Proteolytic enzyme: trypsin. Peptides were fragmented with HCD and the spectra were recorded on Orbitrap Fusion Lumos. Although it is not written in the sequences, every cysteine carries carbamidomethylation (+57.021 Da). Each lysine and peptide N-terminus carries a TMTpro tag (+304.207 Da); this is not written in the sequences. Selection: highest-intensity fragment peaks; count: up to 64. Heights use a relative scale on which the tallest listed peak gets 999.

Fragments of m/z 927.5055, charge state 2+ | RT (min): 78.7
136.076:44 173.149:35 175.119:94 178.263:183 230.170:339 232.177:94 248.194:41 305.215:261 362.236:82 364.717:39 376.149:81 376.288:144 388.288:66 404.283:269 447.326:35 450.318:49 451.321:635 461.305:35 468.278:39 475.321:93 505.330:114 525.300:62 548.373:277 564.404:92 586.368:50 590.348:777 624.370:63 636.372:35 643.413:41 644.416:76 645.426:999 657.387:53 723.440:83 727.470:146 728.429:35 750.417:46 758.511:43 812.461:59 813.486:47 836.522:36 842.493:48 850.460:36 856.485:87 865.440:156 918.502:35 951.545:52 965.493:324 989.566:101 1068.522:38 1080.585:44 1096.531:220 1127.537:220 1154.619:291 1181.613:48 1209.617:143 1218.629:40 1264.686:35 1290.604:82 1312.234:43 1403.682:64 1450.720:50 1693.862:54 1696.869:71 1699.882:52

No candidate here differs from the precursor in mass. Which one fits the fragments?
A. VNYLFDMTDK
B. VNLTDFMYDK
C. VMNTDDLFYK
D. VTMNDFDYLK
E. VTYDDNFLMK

It is D, VTMNDFDYLK. b and y ions matched to peaks: 4 for A, 4 for B, 7 for C, 15 for D and 5 for E.

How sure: high
Peak annotations:
451.32: y1
404.28: b1
305.22: tag ion
1127.54: b7
865.44: b5
727.47: y3
376.29: a1
505.33: b2
989.57: y5
564.40: y2
1290.60: b8
1403.68: b9
1450.72: y9
842.49: y4
750.42: b4
136.08: imm Y
1218.63: y7
918.50: parent-H2O++
636.37: b3
Probably co-isolated: YGVVLDEIKPSSAPELQAVR, 3+, precursor 927.20. Ions: y1 175.12, b2 525.30, y5 586.37, b3 624.37, b4 723.44, y7 812.46, b5 836.52, b6 951.55, b7 1080.59, y11 1154.62